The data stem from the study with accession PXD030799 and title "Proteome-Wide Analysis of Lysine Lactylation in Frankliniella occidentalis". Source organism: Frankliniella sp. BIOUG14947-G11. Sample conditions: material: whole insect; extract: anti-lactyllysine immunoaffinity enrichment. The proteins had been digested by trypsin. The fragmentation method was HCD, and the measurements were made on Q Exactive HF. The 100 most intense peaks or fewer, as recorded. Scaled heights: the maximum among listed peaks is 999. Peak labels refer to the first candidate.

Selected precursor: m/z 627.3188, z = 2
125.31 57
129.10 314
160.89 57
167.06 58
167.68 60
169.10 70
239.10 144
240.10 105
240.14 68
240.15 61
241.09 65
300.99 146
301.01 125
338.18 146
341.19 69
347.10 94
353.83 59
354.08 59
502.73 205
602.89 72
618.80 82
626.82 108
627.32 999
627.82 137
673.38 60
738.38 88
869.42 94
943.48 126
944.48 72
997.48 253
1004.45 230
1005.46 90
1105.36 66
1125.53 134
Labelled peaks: 338.18 -> y2; 738.38 -> y5; 869.42 -> y6; 997.48 -> y7; 1125.53 -> y8; 240.14 -> b2-17; 618.80 -> precursor-17^2; 627.32 -> precursor^2; 627.82 -> precursor^2 13C
Candidate sequences:
1) KQQMAK[+72.0211]EYR [high]
Mods: lactylation on K6 | Mass error: -0.3 ppm | Intensity explained: 44% | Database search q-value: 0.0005 | Observed mass: 1252.623 Da | Stretches of unproven order: A5-E7, Y8-R9